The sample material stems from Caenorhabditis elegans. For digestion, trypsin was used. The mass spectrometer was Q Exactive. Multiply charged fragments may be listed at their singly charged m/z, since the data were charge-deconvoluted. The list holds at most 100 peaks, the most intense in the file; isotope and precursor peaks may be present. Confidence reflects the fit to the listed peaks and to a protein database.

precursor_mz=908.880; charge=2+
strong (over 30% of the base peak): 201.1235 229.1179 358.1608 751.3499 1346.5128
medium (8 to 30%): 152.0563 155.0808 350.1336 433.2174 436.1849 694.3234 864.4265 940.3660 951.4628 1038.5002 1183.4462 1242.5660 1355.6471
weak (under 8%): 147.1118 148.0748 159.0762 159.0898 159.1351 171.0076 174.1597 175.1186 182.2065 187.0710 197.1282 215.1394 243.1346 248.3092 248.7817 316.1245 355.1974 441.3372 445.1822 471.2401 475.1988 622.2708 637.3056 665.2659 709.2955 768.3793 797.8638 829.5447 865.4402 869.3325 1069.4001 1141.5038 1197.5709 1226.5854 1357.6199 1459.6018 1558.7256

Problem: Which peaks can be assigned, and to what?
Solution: y1+ +K at 147.1118, y3+ +C[Carbamidomethyl]E at 436.1849, y4+ +W at 622.2708, y5+ +S at 709.2955, y6+ +C[Carbamidomethyl] at 869.3325, y7+ +A at 940.3660, y8+ +E at 1069.4001, y9+ +N at 1183.4462, y10+ +Y at 1346.5128, y11+ +L at 1459.6018, b2+ +DL at 229.1179, b3+ +E at 358.1608, b4+ +L at 471.2401, a2+ at 201.1235, int LE-CO at 215.1394, int LE at 243.1346, immonium W at 159.0898

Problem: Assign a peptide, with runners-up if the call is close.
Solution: DLELYNEAC[Carbamidomethyl]SWC[Carbamidomethyl]EK
Reliability: 99%

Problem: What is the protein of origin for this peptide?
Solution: PHD-type domain-containing protein (CELE_F53H1.4, O45075), residues 345 to 358.

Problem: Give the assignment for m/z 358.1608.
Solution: What appears at m/z 358.1608 is b3+, namely the first 3 residues (DLE), charge 1+.